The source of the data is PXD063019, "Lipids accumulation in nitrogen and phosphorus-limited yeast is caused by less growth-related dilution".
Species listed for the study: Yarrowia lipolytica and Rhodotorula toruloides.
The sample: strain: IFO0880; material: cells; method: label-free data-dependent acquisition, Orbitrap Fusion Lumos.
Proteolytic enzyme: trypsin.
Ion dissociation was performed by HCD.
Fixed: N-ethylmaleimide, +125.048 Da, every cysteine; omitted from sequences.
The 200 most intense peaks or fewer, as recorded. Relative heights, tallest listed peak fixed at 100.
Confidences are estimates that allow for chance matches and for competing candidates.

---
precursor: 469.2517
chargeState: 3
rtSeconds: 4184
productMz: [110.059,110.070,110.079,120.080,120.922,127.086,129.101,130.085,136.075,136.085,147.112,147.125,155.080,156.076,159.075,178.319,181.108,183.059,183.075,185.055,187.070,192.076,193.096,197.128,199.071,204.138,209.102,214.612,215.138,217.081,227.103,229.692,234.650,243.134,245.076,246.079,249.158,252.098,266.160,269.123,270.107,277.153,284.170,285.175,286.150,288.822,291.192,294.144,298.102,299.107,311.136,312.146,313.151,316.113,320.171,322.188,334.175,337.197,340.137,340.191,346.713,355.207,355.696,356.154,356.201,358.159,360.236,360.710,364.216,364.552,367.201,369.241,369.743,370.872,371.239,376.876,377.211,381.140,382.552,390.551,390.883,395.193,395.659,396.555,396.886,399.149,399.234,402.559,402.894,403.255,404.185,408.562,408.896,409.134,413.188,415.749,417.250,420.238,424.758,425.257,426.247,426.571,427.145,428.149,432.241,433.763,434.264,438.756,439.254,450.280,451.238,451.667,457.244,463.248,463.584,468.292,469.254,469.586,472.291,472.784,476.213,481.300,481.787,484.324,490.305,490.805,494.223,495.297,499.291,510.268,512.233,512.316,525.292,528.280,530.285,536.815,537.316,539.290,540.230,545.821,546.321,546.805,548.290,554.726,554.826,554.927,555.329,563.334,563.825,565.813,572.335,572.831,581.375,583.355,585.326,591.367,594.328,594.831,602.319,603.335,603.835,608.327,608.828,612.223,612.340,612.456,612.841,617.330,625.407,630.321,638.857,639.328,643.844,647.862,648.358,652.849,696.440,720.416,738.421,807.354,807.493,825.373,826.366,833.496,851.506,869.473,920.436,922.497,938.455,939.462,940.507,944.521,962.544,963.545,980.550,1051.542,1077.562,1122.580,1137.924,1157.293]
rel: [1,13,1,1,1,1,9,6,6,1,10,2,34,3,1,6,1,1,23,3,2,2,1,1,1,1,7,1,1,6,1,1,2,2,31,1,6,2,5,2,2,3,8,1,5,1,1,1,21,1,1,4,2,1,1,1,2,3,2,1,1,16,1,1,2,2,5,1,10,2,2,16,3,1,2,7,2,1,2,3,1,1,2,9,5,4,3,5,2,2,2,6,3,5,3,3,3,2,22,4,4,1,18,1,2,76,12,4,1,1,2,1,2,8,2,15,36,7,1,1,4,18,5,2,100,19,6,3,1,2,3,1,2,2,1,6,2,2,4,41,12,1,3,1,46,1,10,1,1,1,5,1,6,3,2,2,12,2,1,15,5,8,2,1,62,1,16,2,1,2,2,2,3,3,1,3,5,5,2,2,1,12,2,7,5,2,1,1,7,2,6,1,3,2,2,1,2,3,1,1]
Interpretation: (pyro)-QADEIERILAHK (confidence 0.99)
Calculated monoisotopic mass: 1404.7361 Da; Intensity explained: 73%; Bonds covered: 11 of 11; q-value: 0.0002; Order not shown by the fragments: none
Matched peaks:
110.070,imm. H
129.101,y1-H2O
130.085,y1-NH3
147.112,y1
155.080,a2
159.075,internal-AD-CO
181.108,internal-AH-CO
183.075,b2
187.070,internal-AD
209.102,internal-AH
215.138,internal-EI-CO
217.081,internal-DE-CO
234.650,y4++
243.134,internal-EI
245.076,internal-DE
246.079,internal-DE iso1
266.160,y2-H2O
270.107,a3
284.170,y2
285.175,y2 iso1
286.150,internal-ER
291.192,y5++
298.102,b3
299.107,b3 iso1
316.113,internal-ADE
322.188,internal-LAH
337.197,y3-H2O
355.207,y3
358.159,internal-DEI
369.241,y6++
369.743,y6++ iso1
399.149,a4
399.234,internal-IER
404.185,b7-H2O++
408.562,y10+++
408.896,y10+++ iso1
409.134,b4-H2O
413.188,b7++
424.758,y7-H2O++
425.257,y7-H2O++ iso1
427.145,b4
428.149,b4 iso1
432.241,y11+++
433.763,y7++
434.264,y7++ iso1
450.280,y4-H2O
463.248,precursor-H2O+++
463.584,precursor-H2O+++ iso1
469.254,precursor+++
469.586,precursor+++ iso1
481.300,y8-H2O++
481.787,y8-NH3++
490.305,y8++
490.805,y8++ iso1
512.233,a5
512.316,internal-IERI
528.280,internal-EIER
540.230,b5
545.821,y9-H2O++
546.321,y9-H2O++ iso1
554.826,y9++
555.329,y9++ iso1
581.375,y5
603.335,y10-H2O++
603.835,y10-H2O++ iso1
612.340,y10++
612.841,y10++ iso1
630.321,b11++
638.857,y11-H2O++
647.862,y11++
648.358,y11++ iso1
807.354,b7-H2O
825.373,b7
920.436,b8-H2O
938.455,b8
939.462,b8 iso1
1051.542,b9
1122.580,b10